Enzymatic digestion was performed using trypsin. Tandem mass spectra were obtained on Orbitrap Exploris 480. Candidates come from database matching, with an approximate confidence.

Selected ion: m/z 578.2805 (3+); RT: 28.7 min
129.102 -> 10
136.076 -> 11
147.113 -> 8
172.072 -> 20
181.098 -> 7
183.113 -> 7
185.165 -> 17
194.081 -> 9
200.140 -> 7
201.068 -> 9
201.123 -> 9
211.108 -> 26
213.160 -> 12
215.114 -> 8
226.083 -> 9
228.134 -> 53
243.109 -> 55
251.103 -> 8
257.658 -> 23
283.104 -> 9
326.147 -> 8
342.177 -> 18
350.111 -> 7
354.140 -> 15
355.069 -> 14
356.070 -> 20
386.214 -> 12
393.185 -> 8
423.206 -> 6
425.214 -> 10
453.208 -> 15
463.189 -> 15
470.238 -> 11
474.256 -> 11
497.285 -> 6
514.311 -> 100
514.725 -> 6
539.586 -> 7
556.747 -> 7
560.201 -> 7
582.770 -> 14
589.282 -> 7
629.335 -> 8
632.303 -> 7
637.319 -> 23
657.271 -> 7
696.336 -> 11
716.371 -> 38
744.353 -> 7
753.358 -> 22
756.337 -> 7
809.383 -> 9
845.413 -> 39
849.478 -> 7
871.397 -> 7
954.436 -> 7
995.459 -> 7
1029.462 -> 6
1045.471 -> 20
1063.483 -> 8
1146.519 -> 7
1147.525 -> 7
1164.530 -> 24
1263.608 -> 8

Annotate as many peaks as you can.
514.311 (y4+), 243.109 (int. QN), 228.134 (b2+), 845.413 (y7+), 716.371 (y6+), 211.108 (b2-NH3+), 1164.530 (y9+), 257.658 (y4++), 753.358 (y13++), 1045.471 (y8-H2O+), 172.072 (int. NG), 342.177 (b3+), 453.208 (b5-NH3+), 582.770 (y9++), 470.238 (b5+), 696.336 (y12++), 129.102 (y1-H2O+), 201.123 (int. VT), 1263.608 (y10+), 1063.483 (y8+), 147.113 (y1+), 629.335 (y5+), 215.114 (int. QN-CO), 871.397 (b8-NH3+), 200.140 (a2+), 632.303 (y10++), 744.353 (y13-H2O++), 1147.525 (y9-H2O+ isotope), 183.113 (int. VT-H2O), 1146.519 (y9-H2O+), 497.285 (y4-NH3+), 423.206 (y7++)

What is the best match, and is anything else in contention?
VQNGAVTW[Dioxidation]ESDPNRK (confidence 90%)

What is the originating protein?
Glucoamylase (glaA, P36914, Aspergillus oryzae), residues 579 to 593.

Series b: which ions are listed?
b2, b3 and b5.